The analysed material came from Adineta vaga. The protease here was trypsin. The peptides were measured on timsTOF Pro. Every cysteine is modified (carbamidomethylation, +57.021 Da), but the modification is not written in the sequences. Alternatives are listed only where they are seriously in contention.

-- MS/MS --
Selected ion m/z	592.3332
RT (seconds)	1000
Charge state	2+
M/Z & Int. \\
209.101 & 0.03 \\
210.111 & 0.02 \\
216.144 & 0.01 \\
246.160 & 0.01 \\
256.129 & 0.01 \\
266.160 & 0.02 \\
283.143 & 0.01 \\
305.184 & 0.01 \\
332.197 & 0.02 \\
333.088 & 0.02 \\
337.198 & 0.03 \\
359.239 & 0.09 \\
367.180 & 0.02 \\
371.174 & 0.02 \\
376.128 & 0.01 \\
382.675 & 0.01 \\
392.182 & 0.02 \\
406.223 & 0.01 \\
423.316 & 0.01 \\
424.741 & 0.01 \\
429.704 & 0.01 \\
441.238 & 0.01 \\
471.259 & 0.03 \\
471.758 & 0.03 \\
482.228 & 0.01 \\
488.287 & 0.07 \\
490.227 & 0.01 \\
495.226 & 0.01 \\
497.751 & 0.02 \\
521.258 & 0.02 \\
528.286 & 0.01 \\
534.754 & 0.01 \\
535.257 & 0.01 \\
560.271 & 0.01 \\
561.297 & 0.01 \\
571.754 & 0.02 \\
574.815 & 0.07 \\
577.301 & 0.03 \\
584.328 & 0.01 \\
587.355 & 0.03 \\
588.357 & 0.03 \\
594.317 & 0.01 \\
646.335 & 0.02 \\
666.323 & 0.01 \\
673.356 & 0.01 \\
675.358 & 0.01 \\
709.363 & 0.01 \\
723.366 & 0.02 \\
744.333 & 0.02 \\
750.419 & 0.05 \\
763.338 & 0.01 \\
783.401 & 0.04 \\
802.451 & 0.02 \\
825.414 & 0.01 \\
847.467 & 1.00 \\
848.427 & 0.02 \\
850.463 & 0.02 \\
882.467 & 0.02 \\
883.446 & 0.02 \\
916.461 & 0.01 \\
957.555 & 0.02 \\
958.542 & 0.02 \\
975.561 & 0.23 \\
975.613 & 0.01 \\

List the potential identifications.
AHKPYLDAIR (confidence 99%)

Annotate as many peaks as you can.
847.467 y7
975.561 y8
359.239 y3
488.287 y8(2+)
750.419 y6
209.101 b2
587.355 y5
337.198 b3
266.160 int. HK
958.542 y8-NH3
392.182 int. YLD
957.555 y8-H2O
673.356 int. PYLDAI
560.271 int. PYLDA
825.414 b7

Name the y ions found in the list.
y3, y5, y6, y7 and y8.

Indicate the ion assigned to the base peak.
m/z 847.467 is due to y7, that is, the last 7 residues (PYLDAIR), charge 1+.

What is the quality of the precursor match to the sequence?
Expected m/z 592.3327; deviation +0.8 ppm.